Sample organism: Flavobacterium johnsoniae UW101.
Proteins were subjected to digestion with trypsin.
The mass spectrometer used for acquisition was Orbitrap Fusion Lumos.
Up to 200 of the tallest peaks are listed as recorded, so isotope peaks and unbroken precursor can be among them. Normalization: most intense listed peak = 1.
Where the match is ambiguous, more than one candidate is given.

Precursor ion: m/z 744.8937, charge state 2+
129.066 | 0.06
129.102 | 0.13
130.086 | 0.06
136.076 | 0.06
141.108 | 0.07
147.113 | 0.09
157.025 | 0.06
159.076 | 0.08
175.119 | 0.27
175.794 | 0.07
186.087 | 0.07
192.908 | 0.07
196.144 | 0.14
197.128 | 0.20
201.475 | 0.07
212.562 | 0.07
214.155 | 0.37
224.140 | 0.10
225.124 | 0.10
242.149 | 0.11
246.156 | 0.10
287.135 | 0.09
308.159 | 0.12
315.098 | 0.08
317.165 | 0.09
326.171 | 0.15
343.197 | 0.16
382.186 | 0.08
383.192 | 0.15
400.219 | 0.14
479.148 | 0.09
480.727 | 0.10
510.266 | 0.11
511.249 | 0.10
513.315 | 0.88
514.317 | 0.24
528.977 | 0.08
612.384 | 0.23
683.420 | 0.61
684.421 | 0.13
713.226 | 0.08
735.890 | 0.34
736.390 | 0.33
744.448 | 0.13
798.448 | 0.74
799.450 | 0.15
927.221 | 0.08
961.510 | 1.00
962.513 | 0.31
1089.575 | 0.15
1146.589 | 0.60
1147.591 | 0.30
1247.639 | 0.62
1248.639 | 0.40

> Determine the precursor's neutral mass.
A neutral mass of 1487.773 Da follows from (m/z − 1.00728) × 2.

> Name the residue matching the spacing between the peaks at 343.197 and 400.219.
The spacing of 57.022 matches glycine (G), whose residue mass is 57.021.

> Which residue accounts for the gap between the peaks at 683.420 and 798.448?
Measured gap 115.028 versus residue mass 115.027: a match to aspartate (D).

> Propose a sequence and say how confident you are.
QLTGQYDAVPAVAR [99%]

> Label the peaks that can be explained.
| m/z | ion |
|---|---|
| 175.119 | y1 |
| 246.156 | y2 |
| 513.315 | y5 |
| 612.384 | y6 |
| 683.420 | y7 |
| 798.448 | y8 |
| 961.510 | y9 |
| 1089.575 | y10 |
| 1146.589 | y11 |
| 1247.639 | y12 |
| 242.149 | b2 |
| 343.197 | b3 |
| 400.219 | b4 |
| 224.140 | b2-H2O |
| 225.124 | b2-NH3 |
| 326.171 | b3-NH3 |
| 383.192 | b4-NH3 |
| 510.266 | b5-H2O |
| 511.249 | b5-NH3 |
| 214.155 | a2 |
| 735.890 | precursor-H2O²⁺ |
| 159.076 | int TG |
| 186.087 | int GQ |
| 197.128 | int VP |
| 287.135 | int TGQ |
| 136.076 | immonium Y |
| 514.317 | y5 13C |
| 684.421 | y7 13C |
| 736.390 | precursor-H2O²⁺ 13C |
| 799.450 | y8 13C |
| 962.513 | y9 13C |
| 1147.591 | y11 13C |
| 1248.639 | y12 13C |

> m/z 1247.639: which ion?
m/z: 1247.639 | Ion: y12 | Description: the last 12 residues (TGQYDAVPAVAR), charge 1+

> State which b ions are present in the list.
b2, b3 and b4.